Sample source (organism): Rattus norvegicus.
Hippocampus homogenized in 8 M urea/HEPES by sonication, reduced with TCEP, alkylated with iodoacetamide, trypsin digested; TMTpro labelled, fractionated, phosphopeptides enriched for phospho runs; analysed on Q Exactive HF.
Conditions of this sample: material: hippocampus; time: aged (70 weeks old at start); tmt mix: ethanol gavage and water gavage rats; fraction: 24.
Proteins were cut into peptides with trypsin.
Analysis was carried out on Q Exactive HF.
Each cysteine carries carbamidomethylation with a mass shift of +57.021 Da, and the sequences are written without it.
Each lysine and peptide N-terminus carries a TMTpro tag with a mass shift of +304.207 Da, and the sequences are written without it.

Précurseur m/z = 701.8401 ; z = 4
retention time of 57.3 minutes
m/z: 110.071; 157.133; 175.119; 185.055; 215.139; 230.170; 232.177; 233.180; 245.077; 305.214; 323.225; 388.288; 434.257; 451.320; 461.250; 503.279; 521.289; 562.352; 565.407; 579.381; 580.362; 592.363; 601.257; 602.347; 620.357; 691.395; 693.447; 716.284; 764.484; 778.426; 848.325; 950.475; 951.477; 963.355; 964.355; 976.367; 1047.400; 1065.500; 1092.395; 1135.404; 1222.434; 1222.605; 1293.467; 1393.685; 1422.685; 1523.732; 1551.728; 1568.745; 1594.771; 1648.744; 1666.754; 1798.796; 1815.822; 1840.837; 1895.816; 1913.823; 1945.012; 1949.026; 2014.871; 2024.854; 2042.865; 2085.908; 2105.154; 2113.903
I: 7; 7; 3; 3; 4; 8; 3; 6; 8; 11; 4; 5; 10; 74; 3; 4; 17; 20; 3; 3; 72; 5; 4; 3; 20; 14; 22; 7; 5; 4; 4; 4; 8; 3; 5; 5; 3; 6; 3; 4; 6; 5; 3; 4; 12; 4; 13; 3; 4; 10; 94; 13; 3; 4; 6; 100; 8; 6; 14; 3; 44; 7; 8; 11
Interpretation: ESVASGDDRAEEDMDEALEK - confident, 99%
Modifications: only the fixed ones
Theoretical neutral mass: 2803.3315 Da
Error: -0.1 ppm
Matched intensity: 37%
Backbone bonds with an ion: 11 of 19
Protein's organism: Rattus norvegicus
Order taken from the database: G6-D7, R9-E16
Annotated peaks:
y1: 451.32
y2: 580.36
y3: 693.45
y4: 764.48
b1: 434.26
b2: 521.29
b3: 620.36
b4: 691.40
b5: 778.43
b7: 950.48
b8: 1065.50
y2-18: 562.35
b2-18: 503.28
b3-18: 602.35
a3: 592.36
cleaved tag: 305.21